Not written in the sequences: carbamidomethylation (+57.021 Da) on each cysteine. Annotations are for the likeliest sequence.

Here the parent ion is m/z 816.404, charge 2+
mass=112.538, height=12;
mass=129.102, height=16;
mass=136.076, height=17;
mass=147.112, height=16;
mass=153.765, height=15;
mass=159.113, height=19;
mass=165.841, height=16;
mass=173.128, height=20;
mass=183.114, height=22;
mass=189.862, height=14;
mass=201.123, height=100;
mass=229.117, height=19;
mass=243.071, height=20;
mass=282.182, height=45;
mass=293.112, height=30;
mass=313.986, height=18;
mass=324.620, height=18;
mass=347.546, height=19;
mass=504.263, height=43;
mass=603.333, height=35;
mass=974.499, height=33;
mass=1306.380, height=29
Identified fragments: y1 at 147.112; y4 at 504.263; y5 at 603.333; y8 at 974.499; b2 at 201.123; y1-H2O at 129.102; b2-H2O at 183.114; b3-H2O at 282.182; a2 at 173.128; internal VE at 229.117
What it could be:
#1 ISVENDEELVEVEK | 0.90
Theoretical neutral mass: 1630.7938 Da
Intensity explained: 61%
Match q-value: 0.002
Source protein: Carboxynorspermidine/carboxyspermidine decarboxylase (BB413_01720, A0A2A6XG27)
Taxon: Helicobacter pylori
Neutral mass: 1630.793 Da
Order not shown by the fragments: I1-S2, V3-D6, E7-L9, E11-E13

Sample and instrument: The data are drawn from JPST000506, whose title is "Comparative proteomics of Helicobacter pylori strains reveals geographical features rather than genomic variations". Recorded for this sample: organism: Helicobacter pylori. Enzyme used for proteolysis: trypsin.